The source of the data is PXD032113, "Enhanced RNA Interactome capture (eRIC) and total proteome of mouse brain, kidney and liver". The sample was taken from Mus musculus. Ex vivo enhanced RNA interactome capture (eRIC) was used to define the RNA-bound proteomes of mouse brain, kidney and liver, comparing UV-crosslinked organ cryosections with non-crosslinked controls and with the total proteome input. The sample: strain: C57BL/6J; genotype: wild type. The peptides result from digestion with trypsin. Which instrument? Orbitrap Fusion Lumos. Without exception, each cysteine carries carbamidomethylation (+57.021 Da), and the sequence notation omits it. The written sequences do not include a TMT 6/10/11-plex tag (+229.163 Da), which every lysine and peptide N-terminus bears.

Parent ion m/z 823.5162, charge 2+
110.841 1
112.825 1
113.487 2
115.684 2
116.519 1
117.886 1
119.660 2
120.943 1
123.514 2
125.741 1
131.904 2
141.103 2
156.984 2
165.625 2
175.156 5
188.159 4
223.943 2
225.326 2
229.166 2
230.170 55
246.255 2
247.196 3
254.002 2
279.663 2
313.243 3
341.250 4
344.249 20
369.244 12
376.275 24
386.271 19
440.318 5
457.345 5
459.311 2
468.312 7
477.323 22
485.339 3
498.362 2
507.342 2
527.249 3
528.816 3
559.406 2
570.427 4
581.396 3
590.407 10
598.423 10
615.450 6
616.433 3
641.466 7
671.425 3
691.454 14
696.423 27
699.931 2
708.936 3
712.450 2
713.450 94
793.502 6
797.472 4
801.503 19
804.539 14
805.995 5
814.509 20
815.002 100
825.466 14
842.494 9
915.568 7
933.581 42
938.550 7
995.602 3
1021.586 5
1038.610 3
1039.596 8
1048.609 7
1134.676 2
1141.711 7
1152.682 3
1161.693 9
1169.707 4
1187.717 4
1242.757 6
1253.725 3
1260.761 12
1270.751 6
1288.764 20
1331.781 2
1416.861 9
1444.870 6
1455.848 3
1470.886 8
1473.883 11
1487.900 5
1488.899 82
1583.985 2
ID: RVLDELTLTK, 99%
Formula: C68[13C]8H134N16[15N]2O21
Backbone bonds with an ion: 9 of 9
Protein: Keratin, type I cytoskeletal 10 (KRT10, P13645)
Protein's organism: Homo sapiens
Order not fixed by the main ion series: none
Marked peaks: 230.170 cleaved tag, 376.275 y1, 386.271 b1, 457.345 a2, 459.311 y2-H2O, 468.312 b2-NH3, 477.323 y2, 485.339 b2, 528.816 b7++, 570.427 a3, 581.396 b3-NH3, 590.407 y3, 598.423 b3, 691.454 y4, 696.423 b4-NH3, 713.450 b4, 804.539 y5, 814.509 prec-H2O++, 815.002 prec-NH3++, 825.466 b5-NH3, 842.494 b5, 915.568 y6-H2O, 933.581 y6, 938.550 b6-NH3, 1038.610 b7-H2O, 1039.596 b7-NH3, 1048.609 y7, 1141.711 a8, 1152.682 b8-NH3, 1161.693 y8, 1169.707 b8, 1242.757 y9-H2O, 1253.725 b9-NH3, 1260.761 y9, 1270.751 b9